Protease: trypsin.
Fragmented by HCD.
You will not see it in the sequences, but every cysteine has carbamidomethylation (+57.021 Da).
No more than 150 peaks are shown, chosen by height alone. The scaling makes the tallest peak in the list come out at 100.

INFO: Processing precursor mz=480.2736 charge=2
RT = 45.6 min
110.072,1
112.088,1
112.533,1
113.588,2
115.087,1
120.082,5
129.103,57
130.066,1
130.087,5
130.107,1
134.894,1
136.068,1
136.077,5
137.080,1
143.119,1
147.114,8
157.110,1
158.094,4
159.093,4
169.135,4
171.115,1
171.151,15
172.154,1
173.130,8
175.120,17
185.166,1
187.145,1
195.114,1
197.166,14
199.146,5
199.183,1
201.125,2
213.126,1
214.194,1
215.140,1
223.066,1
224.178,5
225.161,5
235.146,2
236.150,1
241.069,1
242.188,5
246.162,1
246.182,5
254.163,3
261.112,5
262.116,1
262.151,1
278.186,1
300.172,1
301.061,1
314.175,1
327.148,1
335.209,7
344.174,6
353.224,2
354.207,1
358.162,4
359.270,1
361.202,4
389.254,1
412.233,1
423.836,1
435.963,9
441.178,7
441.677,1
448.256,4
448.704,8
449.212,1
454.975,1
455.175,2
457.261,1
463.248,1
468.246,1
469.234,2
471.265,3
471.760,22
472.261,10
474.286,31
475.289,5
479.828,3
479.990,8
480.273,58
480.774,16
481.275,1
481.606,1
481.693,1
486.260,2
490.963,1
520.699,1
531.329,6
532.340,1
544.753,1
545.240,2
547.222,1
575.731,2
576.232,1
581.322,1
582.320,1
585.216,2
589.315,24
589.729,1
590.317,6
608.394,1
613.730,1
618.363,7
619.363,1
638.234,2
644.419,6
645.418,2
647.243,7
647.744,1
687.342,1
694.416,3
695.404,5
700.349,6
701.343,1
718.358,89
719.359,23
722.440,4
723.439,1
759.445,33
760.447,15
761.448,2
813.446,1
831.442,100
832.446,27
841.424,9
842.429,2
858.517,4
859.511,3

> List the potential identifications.
KLQ(+0.98)DLWR
Chance of being right: 0.99

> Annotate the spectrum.
- 175.12: y1
- 361.20: y2
- 474.29: y3
- 589.32: y4
- 718.36: y5
- 831.44: y6
- 242.19: b2
- 486.26: b4
- 300.17: b5 2+
- 157.11: y1-H2O
- 158.09: y1-NH3
- 344.17: y2-NH3
- 457.26: y3-NH3
- 700.35: y5-H2O
- 224.18: b2-H2O
- 225.16: b2-NH3
- 353.22: b3-H2O
- 354.21: b3-NH3
- 468.25: b4-H2O
- 469.23: b4-NH3
- 582.32: b5-NH3
- 214.19: a2
- 471.27: precursor-H2O 2+
- 471.76: precursor-NH3 2+
- 480.27: precursor 2+
- 358.16: internal LQ(+0.98)D
- 112.09: R-NH3 immonium
- 159.09: W immonium
- 472.26: precursor-NH3 2+ isotope
- 475.29: y3 isotope
- 480.77: precursor 2+ isotope
- 481.28: precursor 2+ 2nd isotope
- 590.32: y4 isotope
- 719.36: y5 isotope
- 832.45: y6 isotope